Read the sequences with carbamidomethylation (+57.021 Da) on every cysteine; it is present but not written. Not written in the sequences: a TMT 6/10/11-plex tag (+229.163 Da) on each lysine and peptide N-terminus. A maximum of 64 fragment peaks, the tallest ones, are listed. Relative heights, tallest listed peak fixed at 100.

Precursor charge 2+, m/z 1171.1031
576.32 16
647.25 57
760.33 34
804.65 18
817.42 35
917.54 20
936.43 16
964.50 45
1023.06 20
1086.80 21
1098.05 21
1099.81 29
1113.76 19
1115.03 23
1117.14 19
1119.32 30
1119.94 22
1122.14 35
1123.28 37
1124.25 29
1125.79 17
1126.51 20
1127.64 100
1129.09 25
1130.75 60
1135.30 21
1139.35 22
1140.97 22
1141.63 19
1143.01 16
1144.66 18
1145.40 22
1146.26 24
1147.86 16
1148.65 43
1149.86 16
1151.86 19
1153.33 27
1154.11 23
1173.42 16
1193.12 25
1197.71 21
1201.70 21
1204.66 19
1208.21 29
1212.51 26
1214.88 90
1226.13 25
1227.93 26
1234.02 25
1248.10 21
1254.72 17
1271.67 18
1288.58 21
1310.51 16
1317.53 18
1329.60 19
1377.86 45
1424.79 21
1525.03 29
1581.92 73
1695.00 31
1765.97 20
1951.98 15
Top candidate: CWALGFYPAEITLTWQR
Conf.: 99%
Modified residues: only the fixed ones; Matched intensity: 40%; Cleavages seen: 9 of 16
Identified fragments: 576.32: b2+, 647.25: b3+, 760.33: b4+, 804.65: y6+, 817.42: b5+, 917.54: y7+, 964.50: b6+, 1099.81: a7+ or y9-H2O+, 1127.64: b7+, 1197.71: y10-NH3+, 1214.88: y10+, 1377.86: y11+, 1424.79: b10+, 1525.03: y12+, 1581.92: y13+, 1695.00: y14+, 1765.97: y15+, 1951.98: y16+

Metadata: The sample originates from Homo sapiens. Cell lysates digested, acetyl-lysine peptides enriched with an antibody, TMT-10plex labelled with a pooled bridge channel, analysed by LC-MS/MS on an Orbitrap Fusion. Recorded for this sample: material: cells; health: high grade serous ovarian cancer; extract: acetyl-lysine peptide enrichment (acetylome); multiplexed conditions: cell line pairs (platinum-sensitive and resistant), carboplatin 8 h, 24 h or vehicle, plus bridge channel. Proteins were proteolysed with trypsin. The measurements used Orbitrap Fusion as the mass spectrometer and CID for fragmentation. Fragment tolerance: 0.5 m/z.